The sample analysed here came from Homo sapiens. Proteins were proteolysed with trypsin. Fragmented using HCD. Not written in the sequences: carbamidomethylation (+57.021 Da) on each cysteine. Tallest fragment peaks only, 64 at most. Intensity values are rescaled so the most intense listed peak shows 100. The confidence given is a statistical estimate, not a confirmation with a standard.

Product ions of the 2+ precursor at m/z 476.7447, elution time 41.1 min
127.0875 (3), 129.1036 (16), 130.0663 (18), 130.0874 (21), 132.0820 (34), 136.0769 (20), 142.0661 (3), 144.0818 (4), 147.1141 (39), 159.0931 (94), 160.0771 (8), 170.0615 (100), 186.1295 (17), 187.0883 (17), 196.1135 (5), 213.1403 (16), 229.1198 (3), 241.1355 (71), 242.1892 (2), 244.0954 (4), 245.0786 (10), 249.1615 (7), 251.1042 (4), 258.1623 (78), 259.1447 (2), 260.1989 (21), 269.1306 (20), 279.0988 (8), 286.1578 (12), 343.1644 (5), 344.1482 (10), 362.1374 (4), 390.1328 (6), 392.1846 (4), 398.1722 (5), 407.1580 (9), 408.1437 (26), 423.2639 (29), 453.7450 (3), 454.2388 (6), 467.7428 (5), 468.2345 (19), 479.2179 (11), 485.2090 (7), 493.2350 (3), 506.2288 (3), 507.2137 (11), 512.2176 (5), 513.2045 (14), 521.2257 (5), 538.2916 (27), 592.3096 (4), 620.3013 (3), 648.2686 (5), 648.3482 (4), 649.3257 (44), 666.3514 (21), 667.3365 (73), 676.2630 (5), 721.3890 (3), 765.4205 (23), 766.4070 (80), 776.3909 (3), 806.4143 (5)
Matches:
1. WVQ(deam)DYIK, 99%
Chemical formula: C46H65N9O13
Theoretical neutral mass: 951.4702 Da
Observed mass: 951.475 Da
Stretches of unproven order: none
Ions assigned: 147.11 [y1 +K] | 260.20 [y2 +I] | 423.26 [y3 +Y] | 538.29 [y4 +D] | 667.34 [y5 +Q(deam)] | 766.41 [y6 +V] | 286.16 [b2 +WV] | 129.10 [y1-H2O] | 130.09 [y1-NH3] | 242.19 [y2-H2O] | 649.33 [y5-H2O] | 398.17 [b3-NH3] | 512.22 [b4-H2O] | 513.20 [b4-NH3] | 676.26 [b5-NH3] | 258.16 [a2] | 467.74 [prec-H2O++] | 468.23 [prec-NH3++] | 229.12 [internal-VQ(deam)] | 245.08 [internal-Q(deam)D] | 251.10 [internal-DY-CO] | 279.10 [internal-DY] | 344.15 [internal-VQ(deam)D] | 392.18 [internal-DYI] | 408.14 [internal-Q(deam)DY] | 507.21 [internal-VQ(deam)DY] | 521.23 [internal-Q(deam)DYI] | 136.08 [Y immonium] | 159.09 [W immonium]